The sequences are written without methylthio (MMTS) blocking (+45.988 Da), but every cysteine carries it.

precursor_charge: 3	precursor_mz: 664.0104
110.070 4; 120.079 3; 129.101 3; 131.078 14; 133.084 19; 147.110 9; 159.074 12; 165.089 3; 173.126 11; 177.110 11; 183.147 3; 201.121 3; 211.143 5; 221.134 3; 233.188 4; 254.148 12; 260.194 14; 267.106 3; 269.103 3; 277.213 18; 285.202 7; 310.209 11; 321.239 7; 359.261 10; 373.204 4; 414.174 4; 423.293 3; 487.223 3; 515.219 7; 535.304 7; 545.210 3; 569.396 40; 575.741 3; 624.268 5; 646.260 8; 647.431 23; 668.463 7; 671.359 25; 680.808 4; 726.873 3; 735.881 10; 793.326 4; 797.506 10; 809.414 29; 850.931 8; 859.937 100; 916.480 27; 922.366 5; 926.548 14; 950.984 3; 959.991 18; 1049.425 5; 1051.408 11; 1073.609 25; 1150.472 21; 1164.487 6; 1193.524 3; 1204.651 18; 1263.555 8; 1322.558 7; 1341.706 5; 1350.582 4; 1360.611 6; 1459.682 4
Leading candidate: ASITFEHMFEEVPIVIK
Reliability: 99%
PTMs: none
Molecular formula: C93H144N20O26S
Bond coverage: 15 of 16
Protein: Eukaryotic translation initiation factor 3 subunit H (Eif3h, Q91WK2)
Protein positions: 190-206
Taxon: Mus musculus
Measured neutral mass: 1989.009 Da
Residues whose order the peaks leave open: P13-I14
Peak assignments: y1 147.110; y2 260.194; y3 359.261; y5 569.396; y5^2 285.202; y6 668.463; y7 797.506; y8 926.548; y9 1073.609; y10 1204.651; y11 1341.706; y11^2 671.359; y12^2 735.881; y13^2 809.414; y14^2 859.937; y15^2 916.480; y16^2 959.991; b2 159.074; b4 373.204; b10 1193.524; b11 1322.558; y1-H2O 129.101; y12-H2O^2 726.873; y14-H2O^2 850.931; y16-H2O^2 950.984; b3-H2O 254.148; a2 131.078; int(SI-CO) 173.126; int(PI-CO) 183.147; int(SI) 201.121; int(PI) 211.143; int(EH) 267.106; int(HM) 269.103; int(VPI) 310.209; int(FEH) 414.174; int(PIVI) 423.293; int(TFEH) 515.219; int(FEHM) 545.210; imm H 110.070; imm F 120.079

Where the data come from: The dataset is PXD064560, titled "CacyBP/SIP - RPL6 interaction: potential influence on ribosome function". The sample material stems from Mus musculus. The study asks whether CacyBP/SIP interacts with ribosomal proteins and affects ribosome function. FLAG-tagged CacyBP/SIP, or empty FLAG vector as control, was expressed in mouse neuroblastoma NB2a cells, immunoprecipitated with anti-FLAG resin, and co-purifying proteins were identified by mass spectrometry. NB2a cells transfected with 3xFLAG-CacyBP/SIP or empty vector; lysates immunoprecipitated on anti-FLAG M2 agarose, washed, and beads digested; nanoLC-MS/MS on Evosep One–Orbitrap Exploris 480 or nanoAcquity–Orbitrap Velos. Conditions of this sample: strain: NB2a neuroblastoma cell line; material: cell lysate. Proteolysis: trypsin.